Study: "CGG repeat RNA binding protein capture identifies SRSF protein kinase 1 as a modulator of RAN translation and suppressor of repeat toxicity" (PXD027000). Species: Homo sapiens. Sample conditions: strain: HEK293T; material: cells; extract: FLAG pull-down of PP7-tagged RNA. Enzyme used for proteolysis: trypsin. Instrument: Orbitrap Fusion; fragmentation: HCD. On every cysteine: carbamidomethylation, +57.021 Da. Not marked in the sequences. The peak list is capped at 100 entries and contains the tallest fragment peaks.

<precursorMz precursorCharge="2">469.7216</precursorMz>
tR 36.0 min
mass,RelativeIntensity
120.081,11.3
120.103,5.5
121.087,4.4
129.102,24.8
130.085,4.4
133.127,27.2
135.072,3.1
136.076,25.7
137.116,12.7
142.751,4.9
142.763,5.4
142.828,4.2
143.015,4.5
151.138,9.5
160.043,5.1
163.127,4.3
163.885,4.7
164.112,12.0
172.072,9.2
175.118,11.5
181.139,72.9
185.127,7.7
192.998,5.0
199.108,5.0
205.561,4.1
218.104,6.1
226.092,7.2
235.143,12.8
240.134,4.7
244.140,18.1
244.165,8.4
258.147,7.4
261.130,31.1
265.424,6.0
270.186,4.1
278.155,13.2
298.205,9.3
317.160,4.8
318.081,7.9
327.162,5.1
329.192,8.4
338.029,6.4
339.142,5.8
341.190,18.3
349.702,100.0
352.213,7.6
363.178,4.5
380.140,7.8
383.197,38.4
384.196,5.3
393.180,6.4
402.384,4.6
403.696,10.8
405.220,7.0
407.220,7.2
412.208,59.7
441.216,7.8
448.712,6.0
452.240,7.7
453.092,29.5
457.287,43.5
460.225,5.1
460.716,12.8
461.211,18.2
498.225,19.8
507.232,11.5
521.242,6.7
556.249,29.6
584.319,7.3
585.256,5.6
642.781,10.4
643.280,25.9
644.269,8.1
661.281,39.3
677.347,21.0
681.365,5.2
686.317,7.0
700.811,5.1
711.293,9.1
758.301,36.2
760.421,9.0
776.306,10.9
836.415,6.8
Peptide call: DR(+6.02)YDSDR(+6.02) 0.99
Modified residues: a heavy SILAC label on R2 and a heavy SILAC label on R7 | Monoisotopic mass: 937.4292 Da | Bond coverage: 6 of 6 | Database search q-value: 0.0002 | Source protein: Eukaryotic translation initiation factor 4B (EIF4B, P23588) | Neutral mass: 937.429 Da | Order not shown by the fragments: none
Annotated peaks:
- 136.08: imm Y
- 163.13: y(1)-H2O
- 164.11: y(1)-NH3
- 181.14: y(1)
- 261.13: b(2)-NH3
- 278.16: b(2)
- 383.20: y(3)
- 403.70: y(6)-NH3 2+
- 412.21: y(6) 2+
- 441.22: b(3)
- 460.72: precursor-H2O 2+
- 461.21: precursor-NH3 2+
- 498.23: y(4)
- 556.25: b(4)
- 643.28: b(5)
- 644.27: y(5)-NH3
- 661.28: y(5)
- 758.30: b(6)